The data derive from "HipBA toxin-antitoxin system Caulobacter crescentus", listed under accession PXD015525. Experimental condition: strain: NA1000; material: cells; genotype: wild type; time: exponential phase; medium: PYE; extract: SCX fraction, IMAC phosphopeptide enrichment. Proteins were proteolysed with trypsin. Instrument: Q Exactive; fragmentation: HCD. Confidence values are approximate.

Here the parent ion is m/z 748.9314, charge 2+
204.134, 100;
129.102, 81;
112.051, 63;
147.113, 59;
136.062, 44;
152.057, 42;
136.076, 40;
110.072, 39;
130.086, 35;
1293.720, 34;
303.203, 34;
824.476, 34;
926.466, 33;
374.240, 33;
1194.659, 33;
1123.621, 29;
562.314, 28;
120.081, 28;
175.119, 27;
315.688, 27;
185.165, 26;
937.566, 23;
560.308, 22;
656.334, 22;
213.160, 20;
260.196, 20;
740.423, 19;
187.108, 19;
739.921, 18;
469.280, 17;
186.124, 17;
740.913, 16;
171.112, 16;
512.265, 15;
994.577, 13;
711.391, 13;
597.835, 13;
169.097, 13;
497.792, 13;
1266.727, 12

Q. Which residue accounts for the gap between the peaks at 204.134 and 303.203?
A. They sit 99.069 apart, and that matches valine (V) (residue mass 99.068).

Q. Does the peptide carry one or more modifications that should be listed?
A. No, there is none to report.

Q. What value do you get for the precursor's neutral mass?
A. Neutral mass: 1495.848 Da; formula: (m/z − 1.00728) × 2.

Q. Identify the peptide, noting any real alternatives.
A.
1. RGVGAVNGLLGEAVGK, probability 0.99

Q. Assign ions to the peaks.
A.
129.102 → y1-H2O
130.086 → y1-NH3
147.113 → y1
171.112 → internal AV
186.124 → y2-H2O
187.108 → y2-NH3
204.134 → y2
303.203 → y3
374.240 → y4
469.280 → b10(2+)
497.792 → b11(2+)
560.308 → y6
562.314 → b12(2+)
597.835 → b13(2+)
711.391 → b8
739.921 → parent-H2O(2+)
740.423 → parent-NH3(2+)
824.476 → b9
937.566 → b10
994.577 → b11
1123.621 → b12
1194.659 → b13
1293.720 → b14